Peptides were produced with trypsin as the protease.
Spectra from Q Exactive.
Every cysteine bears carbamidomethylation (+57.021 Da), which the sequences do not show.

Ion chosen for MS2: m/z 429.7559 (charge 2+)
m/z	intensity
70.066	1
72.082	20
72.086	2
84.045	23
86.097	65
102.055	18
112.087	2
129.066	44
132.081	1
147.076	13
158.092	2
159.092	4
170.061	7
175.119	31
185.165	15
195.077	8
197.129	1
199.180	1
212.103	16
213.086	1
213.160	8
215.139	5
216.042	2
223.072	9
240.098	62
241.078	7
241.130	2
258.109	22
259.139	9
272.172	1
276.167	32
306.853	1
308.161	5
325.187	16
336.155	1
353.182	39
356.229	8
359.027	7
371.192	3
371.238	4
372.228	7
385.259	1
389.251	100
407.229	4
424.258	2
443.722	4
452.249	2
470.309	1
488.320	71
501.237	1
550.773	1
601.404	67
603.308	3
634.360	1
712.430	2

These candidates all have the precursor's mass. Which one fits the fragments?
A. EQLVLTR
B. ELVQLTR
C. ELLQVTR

EQLVLTR, listed as A.

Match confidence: high
Peak assignments: 175.119 is y1, 276.167 is y2, 389.251 is y3, 488.320 is y4, 601.404 is y5, 258.109 is b2, 371.192 is b3, 158.092 is y1-NH3, 259.139 is y2-NH3, 371.238 is y3-H2O, 372.228 is y3-NH3, 470.309 is y4-H2O, 712.430 is y6-NH3, 356.229 is y6-H2O++, 240.098 is b2-H2O, 353.182 is b3-H2O, 452.249 is b4-H2O, 102.055 is a1, 185.165 is LV-CO internal, 197.129 is LT-H2O internal, 213.160 is LV internal, 215.139 is LT internal, 72.082 is Imm-V, 84.045 is Imm-E-H2O, 86.097 is Imm-L/I, 112.087 is Imm-R-NH3